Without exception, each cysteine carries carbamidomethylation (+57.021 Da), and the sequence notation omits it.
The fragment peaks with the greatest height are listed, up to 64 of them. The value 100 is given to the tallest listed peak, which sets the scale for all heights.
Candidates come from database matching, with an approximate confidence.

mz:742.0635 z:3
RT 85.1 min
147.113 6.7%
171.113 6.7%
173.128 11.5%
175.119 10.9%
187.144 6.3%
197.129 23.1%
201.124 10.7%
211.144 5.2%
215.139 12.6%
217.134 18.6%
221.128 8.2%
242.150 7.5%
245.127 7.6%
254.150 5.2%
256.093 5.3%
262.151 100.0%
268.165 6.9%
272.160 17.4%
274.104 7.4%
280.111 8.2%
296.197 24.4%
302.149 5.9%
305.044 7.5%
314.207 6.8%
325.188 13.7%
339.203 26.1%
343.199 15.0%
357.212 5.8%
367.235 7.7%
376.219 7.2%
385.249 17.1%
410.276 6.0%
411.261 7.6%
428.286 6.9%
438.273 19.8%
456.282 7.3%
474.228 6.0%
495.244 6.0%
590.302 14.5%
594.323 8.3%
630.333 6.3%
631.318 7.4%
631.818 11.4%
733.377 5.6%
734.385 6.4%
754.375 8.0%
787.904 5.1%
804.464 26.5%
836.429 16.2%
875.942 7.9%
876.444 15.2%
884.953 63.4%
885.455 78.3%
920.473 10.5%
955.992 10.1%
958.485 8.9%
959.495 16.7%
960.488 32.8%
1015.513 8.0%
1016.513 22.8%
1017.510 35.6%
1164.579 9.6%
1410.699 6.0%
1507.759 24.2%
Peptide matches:
  LTVAAPPSGGPGFLSIERPDSR [0.99]
Monoisotopic mass: 2223.1648 Da
Mass error: +1.7 ppm
Order not shown by the fragments: L1-T2, S8-L14, S15-E17, P19-D20
Ions assigned: [(171.113, "internal VA"), (173.128, "internal TV-CO"), (175.119, "y1"), (187.144, "a2"), (197.129, "b2-H2O"), (201.124, "internal TV"), (215.139, "b2"), (242.150, "internal VAA"), (245.127, "y2-NH3"), (254.150, "internal TVA-H2O"), (262.151, "y2"), (272.160, "internal TVA"), (296.197, "b3-H2O"), (302.149, "internal PGF"), (314.207, "b3"), (339.203, "internal VAAP"), (343.199, "internal TVAA"), (367.235, "b4-H2O"), (385.249, "b4"), (428.286, "a5"), (438.273, "b5-H2O"), (456.282, "b5"), (474.228, "y4"), (630.333, "y5"), (787.904, "y15²⁺"), (836.429, "y16²⁺"), (875.942, "y17-H2O²⁺"), (876.444, "y17-NH3²⁺"), (884.953, "y17²⁺"), (885.455, "y17²⁺+i"), (920.473, "y18²⁺"), (955.992, "y19²⁺"), (959.495, "y8")]

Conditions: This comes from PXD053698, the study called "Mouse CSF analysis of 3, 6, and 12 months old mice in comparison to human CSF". The study's record names Homo sapiens and Mus musculus. Sample details: clinical group: no history of neurological disease; material: cerebrospinal fluid. The proteins underwent trypsin digestion. Mass spectrometer: Q Exactive. Fragmentation method: HCD.